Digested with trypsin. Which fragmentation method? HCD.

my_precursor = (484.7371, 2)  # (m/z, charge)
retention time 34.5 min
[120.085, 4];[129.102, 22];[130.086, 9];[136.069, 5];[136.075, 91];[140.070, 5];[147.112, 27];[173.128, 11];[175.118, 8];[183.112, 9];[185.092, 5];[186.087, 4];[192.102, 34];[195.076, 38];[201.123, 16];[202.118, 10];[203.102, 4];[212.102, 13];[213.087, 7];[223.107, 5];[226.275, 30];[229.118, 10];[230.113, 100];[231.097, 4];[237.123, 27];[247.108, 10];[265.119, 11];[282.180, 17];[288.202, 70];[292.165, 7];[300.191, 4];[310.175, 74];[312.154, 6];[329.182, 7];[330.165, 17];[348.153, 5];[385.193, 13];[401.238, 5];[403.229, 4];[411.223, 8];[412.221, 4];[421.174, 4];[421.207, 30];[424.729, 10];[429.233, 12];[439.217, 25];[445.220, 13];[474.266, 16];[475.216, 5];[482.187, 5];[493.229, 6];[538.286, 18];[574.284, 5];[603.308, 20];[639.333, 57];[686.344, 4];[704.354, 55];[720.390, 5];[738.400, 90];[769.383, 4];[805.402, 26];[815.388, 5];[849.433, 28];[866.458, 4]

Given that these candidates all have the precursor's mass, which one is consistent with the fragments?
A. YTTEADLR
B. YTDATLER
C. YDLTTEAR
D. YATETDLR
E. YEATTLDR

Pick A, YTTEADLR.

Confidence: firm, 99%
Peak identities:
- immonium Y, 136.08
- y(1), 175.12
- a(2), 237.12
- b(2)-H2O, 247.11
- b(2), 265.12
- y(2), 288.20
- b(3)-H2O, 348.15
- y(3), 403.23
- y(4), 474.27
- y(5), 603.31
- y(6)-H2O, 686.34
- y(6), 704.35
- y(7), 805.40